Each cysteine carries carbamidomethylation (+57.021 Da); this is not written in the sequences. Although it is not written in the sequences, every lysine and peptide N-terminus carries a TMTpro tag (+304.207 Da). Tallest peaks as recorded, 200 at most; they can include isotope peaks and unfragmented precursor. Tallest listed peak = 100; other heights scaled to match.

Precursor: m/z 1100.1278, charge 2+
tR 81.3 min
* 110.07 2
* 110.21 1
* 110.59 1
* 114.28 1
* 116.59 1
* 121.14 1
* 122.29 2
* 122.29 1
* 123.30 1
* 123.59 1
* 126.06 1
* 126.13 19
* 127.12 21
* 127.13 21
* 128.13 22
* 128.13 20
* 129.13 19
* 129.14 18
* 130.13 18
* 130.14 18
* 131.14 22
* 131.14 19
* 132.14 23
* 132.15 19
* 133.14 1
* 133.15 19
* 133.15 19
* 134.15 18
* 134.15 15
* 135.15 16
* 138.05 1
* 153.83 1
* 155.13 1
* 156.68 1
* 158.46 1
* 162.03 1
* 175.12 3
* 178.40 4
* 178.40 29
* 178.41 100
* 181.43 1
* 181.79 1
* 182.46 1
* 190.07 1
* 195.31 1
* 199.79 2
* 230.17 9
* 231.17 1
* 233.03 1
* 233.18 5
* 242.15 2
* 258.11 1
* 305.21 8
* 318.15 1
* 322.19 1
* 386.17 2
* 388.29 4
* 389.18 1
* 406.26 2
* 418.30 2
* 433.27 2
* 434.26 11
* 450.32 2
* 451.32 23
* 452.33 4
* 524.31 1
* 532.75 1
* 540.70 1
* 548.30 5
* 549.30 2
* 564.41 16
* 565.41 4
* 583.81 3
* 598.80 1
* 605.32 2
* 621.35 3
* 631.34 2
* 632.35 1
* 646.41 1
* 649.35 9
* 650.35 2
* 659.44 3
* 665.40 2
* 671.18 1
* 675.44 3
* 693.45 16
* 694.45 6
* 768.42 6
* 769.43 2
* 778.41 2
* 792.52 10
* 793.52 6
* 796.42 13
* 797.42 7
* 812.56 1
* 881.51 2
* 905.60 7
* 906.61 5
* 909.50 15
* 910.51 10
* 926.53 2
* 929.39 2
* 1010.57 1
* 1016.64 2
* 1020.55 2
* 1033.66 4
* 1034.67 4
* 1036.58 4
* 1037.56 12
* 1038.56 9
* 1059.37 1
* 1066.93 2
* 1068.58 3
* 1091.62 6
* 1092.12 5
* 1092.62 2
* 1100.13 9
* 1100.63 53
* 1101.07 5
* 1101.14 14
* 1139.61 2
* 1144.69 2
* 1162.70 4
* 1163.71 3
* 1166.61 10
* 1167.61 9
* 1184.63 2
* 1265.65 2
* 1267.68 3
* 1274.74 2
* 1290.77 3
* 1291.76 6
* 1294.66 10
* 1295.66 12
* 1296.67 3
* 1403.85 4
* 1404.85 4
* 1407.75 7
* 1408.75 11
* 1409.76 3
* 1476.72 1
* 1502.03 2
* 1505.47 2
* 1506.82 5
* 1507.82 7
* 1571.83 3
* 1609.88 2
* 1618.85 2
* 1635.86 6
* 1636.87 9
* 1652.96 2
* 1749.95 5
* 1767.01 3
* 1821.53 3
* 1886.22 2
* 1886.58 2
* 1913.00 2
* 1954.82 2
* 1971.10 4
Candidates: {"ENTFLQEQLVELK": "99%"}
Monoisotopic mass: 2198.2444 Da
Mass error: -1.5 ppm
From protein: Golgin subfamily A member 4 (GOLGA4, Q13439)
Position in protein: 1149-1161
Taxon: Homo sapiens
Observed mass: 2198.241 Da
Peak labels: 126.13 is tag reporter, 127.12 is tag reporter, 127.13 is tag reporter, 128.13 is tag reporter, 128.13 is tag reporter, 129.13 is tag reporter, 129.14 is tag reporter, 130.13 is tag reporter, 130.14 is tag reporter, 131.14 is tag reporter, 131.14 is tag reporter, 132.14 is tag reporter, 132.15 is tag reporter, 133.14 is tag reporter, 133.15 is tag reporter, 133.15 is tag reporter, 134.15 is tag reporter, 134.15 is tag reporter, 135.15 is tag reporter, 242.15 is internal LQ, 258.11 is internal QE, 305.21 is intact tag, 386.17 is internal QEQ, 406.26 is a1, 434.26 is b1, 451.32 is y1, 452.33 is y1 13C, 548.30 is b2, 549.30 is b2 13C, 564.41 is y2, 565.41 is y2 13C, 621.35 is a3, 631.34 is b3-18, 649.35 is b3, 650.35 is b3 13C, 675.44 is y3-18, 693.45 is y3, 694.45 is y3 13C, 768.42 is a4, 769.43 is a4 13C, 778.41 is b4-18, 792.52 is y4, 793.52 is y4 13C, 796.42 is b4, 797.42 is b4 13C, 881.51 is a5, 905.60 is y5, 906.61 is y5 13C, 909.50 is b5, 910.51 is b5 13C, 1033.66 is y6, 1034.67 is y6 13C, 1037.56 is b6, 1038.56 is b6 13C, 1091.62 is parent-17^2+, 1092.12 is parent-17^2+ 13C, 1092.62 is parent-17^2+ 13C2, 1100.13 is parent^2+, 1144.69 is y7-18, 1162.70 is y7, 1163.71 is y7 13C, 1166.61 is b7, 1167.61 is b7 13C, 1290.77 is y8, 1294.66 is b8, 1295.66 is b8 13C, 1296.67 is b8 13C2, 1403.85 is y9, 1404.85 is y9 13C, 1407.75 is b9, 1408.75 is b9 13C, 1409.76 is b9 13C2, 1506.82 is b10, 1507.82 is b10 13C, 1618.85 is b11-17, 1635.86 is b11, 1636.87 is b11 13C

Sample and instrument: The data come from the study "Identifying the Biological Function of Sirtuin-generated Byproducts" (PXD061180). Biological source: Homo sapiens. Sample conditions: strain: HCT116; material: cell lysate; extract: soluble fraction after 48-58 °C heat gradient; multiplexed treatments: water control, O-acetyl-ADP-ribose, ADP-ribose, nicotinamide, NAD, AMP (1 mM each). The protease here was trypsin. These are HCD spectra acquired on Orbitrap Fusion Lumos.